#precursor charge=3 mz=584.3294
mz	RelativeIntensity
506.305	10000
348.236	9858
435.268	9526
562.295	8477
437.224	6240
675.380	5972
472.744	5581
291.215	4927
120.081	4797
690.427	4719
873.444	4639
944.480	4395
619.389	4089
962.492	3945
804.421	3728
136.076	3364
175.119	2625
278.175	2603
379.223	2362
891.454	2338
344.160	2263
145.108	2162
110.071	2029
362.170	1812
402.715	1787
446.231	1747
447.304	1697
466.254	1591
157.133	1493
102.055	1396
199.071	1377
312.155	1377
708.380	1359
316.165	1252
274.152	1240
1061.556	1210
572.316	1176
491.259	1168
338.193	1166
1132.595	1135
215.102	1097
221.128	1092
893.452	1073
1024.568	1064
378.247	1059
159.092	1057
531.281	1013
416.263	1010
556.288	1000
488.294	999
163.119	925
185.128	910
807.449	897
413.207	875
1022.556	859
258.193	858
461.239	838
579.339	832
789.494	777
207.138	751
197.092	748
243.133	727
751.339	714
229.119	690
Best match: (itraq4)-STTGALESAVAIASGK(itraq4)
Certainty: secure, 99%
Other contenders: -
PTMs: an iTRAQ 4-plex tag on the N-terminus and an iTRAQ 4-plex tag on K16
Molecular formula: C69[13C]6H131N19[15N]2O26
Intensity explained: 57%
Protein match: Pro-cathepsin H (Ctsh, P49935)
Position in protein: 143-158
Protein's organism: Mus musculus
Observed mass: 1749.966 Da
Specificity: one end was not made by the enzyme
Stretches of unproven order: S1-G4
Marked peaks:
y_1 +K(itraq4) 291.215
y_2 +G 348.236
y_3 +S 435.268
y_4 +A 506.305
y_5 +I 619.389
y_6 +A 690.427
y_7 +V 789.494
b_4 491.259
b_5 +A 562.295
b_6 +L 675.380
b_7 +E 804.421
b_8 +S 891.454
b_9 +A 962.492
b_10 +V 1061.556
b_11 +A 1132.595
y_4-H2O 488.294
b_8-H2O 873.444
b_9-H2O 944.480
int AL-CO 157.133
int AL 185.128
int LE 243.133
immonium E 102.055
tag ion 145.108

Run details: This one is from Mus musculus. The sample: material: sperm; itraq mix: Cmtm4 knockout and wild type. Proteolysis was carried out with trypsin. Spectrometer: Q Exactive.